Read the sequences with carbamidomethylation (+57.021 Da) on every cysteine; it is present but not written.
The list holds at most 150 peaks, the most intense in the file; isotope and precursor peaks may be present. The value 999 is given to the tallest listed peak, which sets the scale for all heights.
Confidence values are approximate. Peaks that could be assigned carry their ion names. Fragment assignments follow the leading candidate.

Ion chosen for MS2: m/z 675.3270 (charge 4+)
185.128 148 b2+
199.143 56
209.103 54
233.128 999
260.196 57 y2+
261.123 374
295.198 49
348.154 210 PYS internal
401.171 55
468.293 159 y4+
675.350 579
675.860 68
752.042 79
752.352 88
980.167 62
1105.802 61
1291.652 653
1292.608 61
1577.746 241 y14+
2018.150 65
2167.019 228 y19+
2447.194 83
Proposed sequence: LAPYSPESYLHNRTGEDNADAHLK (prob. 60%)
Neutral mass: 2697.279 Da

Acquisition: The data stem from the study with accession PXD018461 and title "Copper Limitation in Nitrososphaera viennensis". Derived from Nitrososphaera viennensis EN76. The sample: strain: EN76; material: cells; treatment: copper limitation (TETA chelator); time: 13 days; extract: TRIzol protein extract. The peptides come from proteins digested with trypsin. These spectra were measured on Q Exactive Plus. These are deconvoluted peaks, so an ion of higher charge, the precursor included, can appear at its 1+ m/z.